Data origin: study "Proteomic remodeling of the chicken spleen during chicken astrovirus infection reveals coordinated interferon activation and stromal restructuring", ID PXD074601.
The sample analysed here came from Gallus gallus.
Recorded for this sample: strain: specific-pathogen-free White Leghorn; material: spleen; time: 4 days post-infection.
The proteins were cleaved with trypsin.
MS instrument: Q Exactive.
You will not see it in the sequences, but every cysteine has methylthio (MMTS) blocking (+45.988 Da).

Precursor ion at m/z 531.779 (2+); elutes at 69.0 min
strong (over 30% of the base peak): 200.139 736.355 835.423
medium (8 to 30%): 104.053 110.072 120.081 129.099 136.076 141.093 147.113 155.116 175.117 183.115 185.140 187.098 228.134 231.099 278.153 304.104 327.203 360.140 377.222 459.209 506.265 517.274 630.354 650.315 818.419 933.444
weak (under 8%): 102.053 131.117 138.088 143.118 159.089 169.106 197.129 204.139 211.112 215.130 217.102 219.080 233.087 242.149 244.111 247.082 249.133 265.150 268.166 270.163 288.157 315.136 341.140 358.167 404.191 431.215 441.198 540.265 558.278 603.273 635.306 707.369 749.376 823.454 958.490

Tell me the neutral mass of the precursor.
The expression (m/z − 1.00728) × 2 evaluates to 1061.543 Da.

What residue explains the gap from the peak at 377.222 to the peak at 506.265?
The gap is 129.043, which matches glutamate (E), residue mass 129.043.

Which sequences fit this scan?
NLVTEEVMK (confidence 0.99)

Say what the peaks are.
104.05 imm(M) | 147.11 y1 | 200.14 a2 | 228.13 b2 | 231.10 internal TE | 278.15 y2 | 327.20 b3 | 360.14 internal TEE | 377.22 y3 | 459.21 internal VTEE | 506.27 y4 | 540.27 b5-17 | 635.31 y5 | 736.36 y6 | 835.42 y7

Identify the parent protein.
Glucose-6-phosphate isomerase (GPI, A0A8V0XXA9), residues 57 to 65; the same sequence is also encoded elsewhere (other genes: 1).

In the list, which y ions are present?
y1, y2, y3, y4, y5, y6 and y7.

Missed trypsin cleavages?
No.